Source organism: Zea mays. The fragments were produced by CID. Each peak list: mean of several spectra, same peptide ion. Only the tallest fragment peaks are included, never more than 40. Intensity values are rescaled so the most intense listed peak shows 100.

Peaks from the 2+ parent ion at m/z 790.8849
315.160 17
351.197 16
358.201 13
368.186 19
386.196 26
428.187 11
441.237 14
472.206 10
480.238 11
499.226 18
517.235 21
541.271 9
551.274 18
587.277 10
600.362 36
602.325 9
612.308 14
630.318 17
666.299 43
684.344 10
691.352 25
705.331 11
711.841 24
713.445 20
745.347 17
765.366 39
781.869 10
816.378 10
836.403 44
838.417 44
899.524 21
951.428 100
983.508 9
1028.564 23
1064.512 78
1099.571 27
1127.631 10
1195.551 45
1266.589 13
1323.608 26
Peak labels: 351.197 -> y3, 480.238 -> y4, 551.274 -> y5, 666.299 -> y6, 765.366 -> y7, 836.403 -> y8, 951.428 -> y9, 1064.512 -> y10, 1195.551 -> y11, 1266.589 -> y12, 1323.608 -> y13, 711.841 -> y14^2, 315.160 -> b4, 386.196 -> b5, 517.235 -> b6, 630.318 -> b7, 745.347 -> b8, 816.378 -> b9, 368.186 -> b5-H2O, 499.226 -> b6-H2O, 612.308 -> b7-H2O, 358.201 -> a5, 602.325 -> a7, 781.869 -> precursor-H2O^2
Sequences that fit: {"ASVGAMLDAVDAEFGK": 0.99}
Modifications: none
Chemical formula: C68H109N17O24S
Residues whose order the peaks leave open: A1-S2, F14-K16